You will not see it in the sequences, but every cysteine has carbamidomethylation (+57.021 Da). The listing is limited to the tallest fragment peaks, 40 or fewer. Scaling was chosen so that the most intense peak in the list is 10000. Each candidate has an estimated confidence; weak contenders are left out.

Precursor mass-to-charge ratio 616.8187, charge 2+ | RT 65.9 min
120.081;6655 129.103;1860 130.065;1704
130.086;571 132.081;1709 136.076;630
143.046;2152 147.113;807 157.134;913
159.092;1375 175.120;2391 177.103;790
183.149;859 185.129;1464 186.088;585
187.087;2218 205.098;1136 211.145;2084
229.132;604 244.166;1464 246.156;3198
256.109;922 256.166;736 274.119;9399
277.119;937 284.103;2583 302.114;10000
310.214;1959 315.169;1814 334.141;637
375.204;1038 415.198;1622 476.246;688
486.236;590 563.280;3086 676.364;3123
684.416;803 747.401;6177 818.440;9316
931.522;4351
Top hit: DWLAALSTEAR (99%)
Modified residues: none
Chemical formula: C54H85N15O18
Calculated mass: 1231.6197 Da
Precursor mass error: +2.6 ppm
Bond coverage: 8 of 10
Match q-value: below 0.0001
Source protein: Deacetylase PdaC domain-containing protein (HMPREF9195_01184, A0AA87NS56)
Residues: 148-158
Ion assignments: 302.114 [b2]; 274.119 [a2]; 818.440 [y8]; 747.401 [y7]; 931.522 [y9]; 246.156 [y2]; 676.364 [y6]; 563.280 [y5]; 284.103 [b2-H2O]; 175.120 [y1]; 415.198 [b3]; 185.129 [internal LA]; 159.092 [imm. W]; 157.134 [internal LA-CO]; 256.166 [internal LAA]; 476.246 [y4]; 229.132 [y2-NH3]; 486.236 [b4]

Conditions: Sample conditions: material: cell pellet. Digested with trypsin. What were the spectra measured on? Q Exactive.